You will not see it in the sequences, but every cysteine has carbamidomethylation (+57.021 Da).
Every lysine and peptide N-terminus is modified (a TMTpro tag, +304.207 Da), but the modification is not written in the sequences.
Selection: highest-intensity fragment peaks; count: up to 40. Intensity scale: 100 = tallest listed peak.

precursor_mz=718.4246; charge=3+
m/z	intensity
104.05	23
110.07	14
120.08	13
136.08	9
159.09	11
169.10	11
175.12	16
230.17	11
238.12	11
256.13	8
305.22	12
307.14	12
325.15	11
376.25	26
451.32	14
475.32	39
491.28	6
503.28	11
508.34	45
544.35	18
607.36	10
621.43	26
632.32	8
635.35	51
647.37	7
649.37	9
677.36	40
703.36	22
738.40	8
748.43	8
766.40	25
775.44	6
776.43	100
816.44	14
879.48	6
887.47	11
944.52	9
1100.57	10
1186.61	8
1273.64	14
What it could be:
- EGWVPASSLSTLLGK: 0.99
PTMs: only the fixed ones | Elemental formula: C86[13C]14H163N19[15N]4O28 | Calculated monoisotopic mass: 2152.2389 Da | Precursor mass error: +6.1 ppm | Intensity explained: 43% | Source protein: Guanine nucleotide exchange factor DBS (Mcf2l, Q64096) | Residues: 1103-1117 | Residues whose order the peaks leave open: E1-G2, P5-A6, S7-L12
Peak annotations: 159.09 immonium W, 238.12 int(PAS-H2O), 256.13 int(PAS), 305.22 whole tag, 451.32 y1, 491.28 b2, 508.34 y2, 621.43 y3, 649.37 a3, 677.36 b3, 748.43 a4, 776.43 b4, 944.52 b6, 1100.57 b8-H2O

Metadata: The material is from Mus musculus. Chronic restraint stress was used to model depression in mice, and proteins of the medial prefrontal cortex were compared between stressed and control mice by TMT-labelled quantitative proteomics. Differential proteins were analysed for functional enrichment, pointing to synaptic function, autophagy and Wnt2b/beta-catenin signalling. Sample details: material: medial prefrontal cortex. Cleaved with trypsin. Run on Orbitrap Fusion Lumos.